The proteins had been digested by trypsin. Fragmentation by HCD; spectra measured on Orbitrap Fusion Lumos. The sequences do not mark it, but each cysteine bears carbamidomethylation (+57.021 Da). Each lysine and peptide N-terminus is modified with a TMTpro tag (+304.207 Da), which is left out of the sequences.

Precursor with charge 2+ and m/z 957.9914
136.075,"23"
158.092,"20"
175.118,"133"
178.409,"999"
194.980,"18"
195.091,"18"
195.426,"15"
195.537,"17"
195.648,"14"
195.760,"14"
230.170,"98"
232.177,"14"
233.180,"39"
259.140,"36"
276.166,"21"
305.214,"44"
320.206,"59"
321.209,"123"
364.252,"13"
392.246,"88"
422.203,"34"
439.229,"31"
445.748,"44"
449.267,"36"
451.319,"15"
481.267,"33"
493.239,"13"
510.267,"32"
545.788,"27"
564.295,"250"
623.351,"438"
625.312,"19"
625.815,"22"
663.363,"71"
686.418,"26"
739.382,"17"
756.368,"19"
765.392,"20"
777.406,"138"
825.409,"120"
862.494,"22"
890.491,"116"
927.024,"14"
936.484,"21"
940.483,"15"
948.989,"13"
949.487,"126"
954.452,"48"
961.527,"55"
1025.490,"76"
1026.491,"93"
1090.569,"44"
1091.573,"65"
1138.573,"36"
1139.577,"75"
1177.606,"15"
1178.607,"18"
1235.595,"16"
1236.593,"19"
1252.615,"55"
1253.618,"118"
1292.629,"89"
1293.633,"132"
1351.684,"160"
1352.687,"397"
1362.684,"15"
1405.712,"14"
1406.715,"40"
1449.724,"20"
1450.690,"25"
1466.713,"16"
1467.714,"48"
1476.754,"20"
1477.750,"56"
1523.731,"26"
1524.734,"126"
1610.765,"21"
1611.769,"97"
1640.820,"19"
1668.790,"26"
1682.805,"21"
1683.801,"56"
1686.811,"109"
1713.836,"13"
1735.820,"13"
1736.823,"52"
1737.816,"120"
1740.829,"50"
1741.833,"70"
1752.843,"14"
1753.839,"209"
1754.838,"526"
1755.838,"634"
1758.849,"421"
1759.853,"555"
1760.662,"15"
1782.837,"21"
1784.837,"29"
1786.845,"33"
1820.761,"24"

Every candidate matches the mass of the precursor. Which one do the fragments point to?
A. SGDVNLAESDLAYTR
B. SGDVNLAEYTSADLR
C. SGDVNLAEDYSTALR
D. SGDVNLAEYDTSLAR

Candidate A: SGDVNLAESDLAYTR. Ion types: b and y; matched: 25 for A, 19 for B, 18 for C and 19 for D.

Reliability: 99%
Assignments: 623.351 [y5], 564.295 [b3], 1351.684 [y12], 777.406 [b5], 175.118 [y1], 1293.633 [b10 M+1], 825.409 [y7], 890.491 [b6], 1026.491 [y9 M+1], 1292.629 [b10], 392.246 [b1], 1025.490 [y9], 663.363 [b4], 1252.615 [y11], 961.527 [b7], 954.452 [y8], 305.214 [cleaved tag], 1090.569 [b8], 1138.573 [y10], 259.140 [y2-NH3], 449.267 [b2], 422.203 [y3-NH3], 510.267 [y4], 439.229 [y3], 1523.731 [y14], 136.075 [Imm-Y], 862.494 [a6], 276.166 [y2], 158.092 [y1-NH3], 1476.754 [b12], 1236.593 [y11-NH3 M+1], 1178.607 [b9 M+1], 1235.595 [y11-NH3], 1466.713 [y13], 1177.606 [b9], 1405.712 [b11], 948.989 [precursor-H2O++], 493.239 [y4-NH3], 364.252 [a1]